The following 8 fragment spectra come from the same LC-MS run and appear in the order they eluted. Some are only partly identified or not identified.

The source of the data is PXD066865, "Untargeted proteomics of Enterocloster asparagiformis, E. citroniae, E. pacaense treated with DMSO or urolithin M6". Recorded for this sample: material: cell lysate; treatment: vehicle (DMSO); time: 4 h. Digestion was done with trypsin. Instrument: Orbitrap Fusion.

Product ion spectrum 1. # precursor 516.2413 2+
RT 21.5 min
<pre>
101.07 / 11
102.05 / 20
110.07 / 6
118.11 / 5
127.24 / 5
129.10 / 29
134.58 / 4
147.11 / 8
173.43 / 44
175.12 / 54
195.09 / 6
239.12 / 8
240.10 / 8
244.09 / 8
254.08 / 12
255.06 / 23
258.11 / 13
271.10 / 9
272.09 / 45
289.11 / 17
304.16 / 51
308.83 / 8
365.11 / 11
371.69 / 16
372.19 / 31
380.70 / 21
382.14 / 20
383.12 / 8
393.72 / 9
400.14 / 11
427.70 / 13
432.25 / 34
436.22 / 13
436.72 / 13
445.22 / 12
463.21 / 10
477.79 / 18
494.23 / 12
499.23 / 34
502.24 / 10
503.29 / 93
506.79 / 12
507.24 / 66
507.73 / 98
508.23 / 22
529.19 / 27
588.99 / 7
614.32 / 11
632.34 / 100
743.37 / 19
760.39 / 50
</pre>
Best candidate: [+27.9949]-NEQEAKER (85%)
Precursor error: +0.1 ppm; Cleavages seen: 7 of 7; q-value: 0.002; Observed mass: 1030.468 Da
Fragment matches: imm. Q = 101.07, imm. E = 102.05, y1 = 175.12, int. EQ-H2O = 240.10, a2 = 244.09, b2-H2O = 254.08, b2-NH3 = 255.06, int. EQ = 258.11, b2 = 272.09, y2 = 304.16, y6-H2O 2+ = 371.69, y6-NH3 2+ = 372.19, y6 2+ = 380.70, b3-H2O = 382.14, b3-NH3 = 383.12, b3 = 400.14, y3 = 432.25, y7-H2O 2+ = 436.22, y7-H2O 2+ M+1 = 436.72, y7 2+ = 445.22, y4 = 503.29, precursor-H2O 2+ = 507.24, b4 = 529.19, y5-H2O = 614.32, y5 = 632.34, y6-NH3 = 743.37, y6 = 760.39

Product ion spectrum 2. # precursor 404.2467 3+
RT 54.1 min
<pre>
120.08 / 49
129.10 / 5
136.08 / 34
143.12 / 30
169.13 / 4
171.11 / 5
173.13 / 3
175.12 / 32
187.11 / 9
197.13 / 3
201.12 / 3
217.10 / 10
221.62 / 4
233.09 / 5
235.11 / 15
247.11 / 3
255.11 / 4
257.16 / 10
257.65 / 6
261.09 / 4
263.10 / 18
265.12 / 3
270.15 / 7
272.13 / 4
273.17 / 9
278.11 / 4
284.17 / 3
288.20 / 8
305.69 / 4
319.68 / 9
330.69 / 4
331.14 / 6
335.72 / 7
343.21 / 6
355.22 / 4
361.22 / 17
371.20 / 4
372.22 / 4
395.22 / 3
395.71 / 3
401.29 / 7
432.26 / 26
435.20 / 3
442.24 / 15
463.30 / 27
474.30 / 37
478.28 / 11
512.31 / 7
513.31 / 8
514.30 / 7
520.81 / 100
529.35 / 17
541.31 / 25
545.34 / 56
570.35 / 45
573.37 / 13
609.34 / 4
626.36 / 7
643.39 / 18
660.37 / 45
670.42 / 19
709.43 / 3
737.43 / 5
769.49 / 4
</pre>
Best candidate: AVDRVPVLK[+58.0055]R (75%)
Observed mass: 1209.718 Da
Fragment matches: a2 = 143.12, int. VP-CO = 169.13, b2 = 171.11, y1 = 175.12, int. VP = 197.13, b4 2+ = 221.62, int. DR = 272.13, b6 2+ = 319.68, y5 2+ = 335.72, y2-H2O = 343.21, y2 = 361.22, int. VDR = 371.20, b4 = 442.24, y7 2+ = 463.30, y3 = 474.30, a5 = 513.31, y8 2+ = 520.81, b5 = 541.31, y9 2+ = 570.35, y4 = 573.37, y5 = 670.42, a7 = 709.43, b7 = 737.43, y6 = 769.49

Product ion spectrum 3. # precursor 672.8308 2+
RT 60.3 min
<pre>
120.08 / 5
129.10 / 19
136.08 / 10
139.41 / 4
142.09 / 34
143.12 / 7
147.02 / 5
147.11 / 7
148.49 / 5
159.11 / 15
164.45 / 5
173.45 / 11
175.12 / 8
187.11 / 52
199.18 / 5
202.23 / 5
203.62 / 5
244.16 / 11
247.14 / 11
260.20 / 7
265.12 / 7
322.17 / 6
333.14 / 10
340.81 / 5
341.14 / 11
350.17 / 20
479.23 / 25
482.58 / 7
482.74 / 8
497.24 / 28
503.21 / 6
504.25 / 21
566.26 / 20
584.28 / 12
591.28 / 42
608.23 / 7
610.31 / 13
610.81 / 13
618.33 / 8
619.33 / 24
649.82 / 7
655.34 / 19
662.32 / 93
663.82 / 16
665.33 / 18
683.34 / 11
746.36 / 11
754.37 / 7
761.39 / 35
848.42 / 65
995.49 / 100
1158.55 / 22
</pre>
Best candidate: K[+58.0055]YFSVASGGGTGR (75%)
Observed mass: 1343.647 Da
Fragment matches: imm. F = 120.08, imm. Y = 136.08, a1 = 159.11, y1 = 175.12, int. SV = 187.11, a2 = 322.17, b2-NH3 = 333.14, b2 = 350.17, b3-H2O = 479.23, b3 = 497.24, y6 = 504.25, b4-H2O = 566.26, b4 = 584.28, y7 = 591.28, a5 = 655.34, y8 = 662.32, precursor-H2O 2+ = 663.82, b5-H2O = 665.33, b5 = 683.34, b6 = 754.37, y9 = 761.39, y10 = 848.42, y11 = 995.49, y12 = 1158.55

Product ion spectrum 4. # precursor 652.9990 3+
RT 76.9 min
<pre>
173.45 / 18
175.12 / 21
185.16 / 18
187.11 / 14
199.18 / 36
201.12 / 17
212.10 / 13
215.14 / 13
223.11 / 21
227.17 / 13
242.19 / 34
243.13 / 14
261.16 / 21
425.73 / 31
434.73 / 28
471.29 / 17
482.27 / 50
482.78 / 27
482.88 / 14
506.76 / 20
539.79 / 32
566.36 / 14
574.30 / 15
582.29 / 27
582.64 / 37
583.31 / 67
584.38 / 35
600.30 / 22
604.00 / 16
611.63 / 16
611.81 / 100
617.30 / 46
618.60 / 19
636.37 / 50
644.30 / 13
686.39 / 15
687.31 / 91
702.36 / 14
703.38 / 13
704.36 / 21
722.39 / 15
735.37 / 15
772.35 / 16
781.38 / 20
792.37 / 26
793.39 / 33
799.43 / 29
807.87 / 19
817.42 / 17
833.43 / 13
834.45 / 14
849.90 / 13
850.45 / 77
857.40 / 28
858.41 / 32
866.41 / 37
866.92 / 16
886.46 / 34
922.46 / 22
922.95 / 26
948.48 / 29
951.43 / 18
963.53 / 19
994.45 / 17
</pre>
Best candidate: IKTAGIC[+47.9847]GSDIGAFRGTNK (40%)
Observed mass: 1955.975 Da
Fragment matches: b2 = 242.19, y2 = 261.16, y8 2+ = 425.73, b5 = 471.29, y9 2+ = 482.27, y10 2+ = 539.79, b6-H2O = 566.36, y11-H2O 2+ = 574.30, y11 2+ = 583.31, b6 = 584.38, y12 2+ = 611.81, y13 2+ = 687.31, y6 = 722.39, b7 = 735.37, y15 2+ = 772.35, y16 2+ = 807.87, y8-NH3 = 833.43, y17-NH3 2+ = 849.90, y8 = 850.45, y17 2+ = 858.41, y18 2+ = 922.46, y9 = 963.53, b10 = 994.45

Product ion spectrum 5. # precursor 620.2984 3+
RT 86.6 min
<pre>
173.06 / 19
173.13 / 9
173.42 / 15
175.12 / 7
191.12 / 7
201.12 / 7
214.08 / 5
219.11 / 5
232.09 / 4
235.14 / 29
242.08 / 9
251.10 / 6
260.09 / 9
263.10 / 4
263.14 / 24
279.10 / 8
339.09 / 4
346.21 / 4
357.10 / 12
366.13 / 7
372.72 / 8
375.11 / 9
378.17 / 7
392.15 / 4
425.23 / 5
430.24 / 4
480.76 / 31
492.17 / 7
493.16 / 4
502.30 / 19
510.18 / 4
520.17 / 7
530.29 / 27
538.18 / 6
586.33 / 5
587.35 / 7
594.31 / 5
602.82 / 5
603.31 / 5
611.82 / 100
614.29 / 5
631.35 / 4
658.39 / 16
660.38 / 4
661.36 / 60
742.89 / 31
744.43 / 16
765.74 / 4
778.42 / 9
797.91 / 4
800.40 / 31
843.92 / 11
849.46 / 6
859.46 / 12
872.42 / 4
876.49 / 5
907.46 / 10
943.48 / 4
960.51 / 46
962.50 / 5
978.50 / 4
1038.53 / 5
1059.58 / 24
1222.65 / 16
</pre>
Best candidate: not identified
Observed mass: 1857.873 Da

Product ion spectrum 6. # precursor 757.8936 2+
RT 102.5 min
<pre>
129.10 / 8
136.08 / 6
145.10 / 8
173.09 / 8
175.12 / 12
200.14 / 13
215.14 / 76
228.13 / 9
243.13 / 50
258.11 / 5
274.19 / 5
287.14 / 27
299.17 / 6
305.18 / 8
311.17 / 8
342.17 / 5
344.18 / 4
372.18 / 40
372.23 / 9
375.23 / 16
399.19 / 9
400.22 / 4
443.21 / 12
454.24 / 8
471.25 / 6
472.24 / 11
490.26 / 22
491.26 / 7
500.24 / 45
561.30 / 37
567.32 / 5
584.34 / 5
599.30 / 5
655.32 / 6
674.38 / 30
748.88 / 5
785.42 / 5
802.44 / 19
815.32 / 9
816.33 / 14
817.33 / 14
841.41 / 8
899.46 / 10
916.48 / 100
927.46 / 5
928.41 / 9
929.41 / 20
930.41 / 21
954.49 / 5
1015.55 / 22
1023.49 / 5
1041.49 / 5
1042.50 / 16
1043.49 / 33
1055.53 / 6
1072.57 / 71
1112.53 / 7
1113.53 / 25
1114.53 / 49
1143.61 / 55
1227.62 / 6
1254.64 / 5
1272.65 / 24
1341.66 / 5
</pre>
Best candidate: [+42.0106]-ALESGVNQLADTVR (85%)
Precursor error: -0.7 ppm; Cleavages seen: 10 of 13; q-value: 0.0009; Observed mass: 1513.773 Da
Fragment matches: y1 = 175.12, int. LE-CO = 215.14, int. LE = 243.13, y2 = 274.19, y3 = 375.23, b4 = 443.21, y4 = 490.26, b5 = 500.24, y5 = 561.30, b6 = 599.30, y6 = 674.38, y7-NH3 = 785.42, y7 = 802.44, b8 = 841.41, y8-NH3 = 899.46, y8 = 916.48, b9 = 954.49, y9 = 1015.55, y10 = 1072.57

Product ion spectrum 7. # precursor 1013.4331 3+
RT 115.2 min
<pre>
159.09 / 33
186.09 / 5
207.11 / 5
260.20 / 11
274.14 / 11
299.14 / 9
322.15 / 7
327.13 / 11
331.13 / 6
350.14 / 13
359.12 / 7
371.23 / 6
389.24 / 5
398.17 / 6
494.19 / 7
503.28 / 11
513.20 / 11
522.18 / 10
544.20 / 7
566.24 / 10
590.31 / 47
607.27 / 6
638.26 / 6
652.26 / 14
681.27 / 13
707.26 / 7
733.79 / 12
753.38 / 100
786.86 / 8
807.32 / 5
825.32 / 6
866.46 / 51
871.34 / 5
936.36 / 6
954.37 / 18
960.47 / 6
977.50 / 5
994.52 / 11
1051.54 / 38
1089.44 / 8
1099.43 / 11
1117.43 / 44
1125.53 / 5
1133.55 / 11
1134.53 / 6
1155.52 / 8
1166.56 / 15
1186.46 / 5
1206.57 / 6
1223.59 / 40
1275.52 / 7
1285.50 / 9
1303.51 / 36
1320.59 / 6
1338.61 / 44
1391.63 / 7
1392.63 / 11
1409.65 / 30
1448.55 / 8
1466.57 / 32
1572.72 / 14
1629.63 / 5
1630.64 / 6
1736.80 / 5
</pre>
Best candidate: SK[+58.0055]YEDGSEYWYYADGDGQIYSNEIK (75%)
Observed mass: 3037.277 Da
Fragment matches: imm. W = 159.09, int. GQ = 186.09, y2 = 260.20, b2 = 274.14, int. YY-CO = 299.14, int. YY = 327.13, int. SNE = 331.13, int. ADGD = 359.12, y3-H2O = 371.23, y3 = 389.24, int. YYA = 398.17, int. YSNE = 494.19, y4 = 503.28, b4 = 566.24, y5 = 590.31, b10 2+ = 652.26, b5 = 681.27, b11 2+ = 733.79, y6 = 753.38, y14 2+ = 786.86, b7-H2O = 807.32, b7 = 825.32, y7 = 866.46, b8-H2O = 936.36, b8 = 954.37, y8-NH3 = 977.50, y8 = 994.52, y9 = 1051.54, b9-H2O = 1099.43, b9 = 1117.43, y10 = 1166.56, y11-NH3 = 1206.57, y11 = 1223.59, a10 = 1275.52, b10-H2O = 1285.50, b10 = 1303.51, y12-H2O = 1320.59, y12 = 1338.61, y13-H2O = 1391.63, y13-NH3 = 1392.63, y13 = 1409.65, b11-H2O = 1448.55, b11 = 1466.57, y14 = 1572.72, b12 = 1629.63, b12 M+1 = 1630.64

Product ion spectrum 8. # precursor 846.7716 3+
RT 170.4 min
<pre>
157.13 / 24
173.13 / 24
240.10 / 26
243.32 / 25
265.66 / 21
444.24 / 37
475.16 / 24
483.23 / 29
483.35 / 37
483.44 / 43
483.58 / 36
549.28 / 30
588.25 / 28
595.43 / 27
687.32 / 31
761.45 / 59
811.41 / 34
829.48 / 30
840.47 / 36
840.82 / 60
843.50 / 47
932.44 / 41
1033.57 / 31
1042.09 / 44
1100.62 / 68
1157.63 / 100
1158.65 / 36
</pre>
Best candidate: AGC[+58.0055]NALVVYLGNFGPEISETLLAK selected as M+1 (90%)
Observed mass: 2537.293 Da (M+1 peak)
Fragment matches: b5 = 475.16, b6 = 588.25, b7 = 687.32, y7 = 761.45, y10 = 1100.62, y11 = 1157.63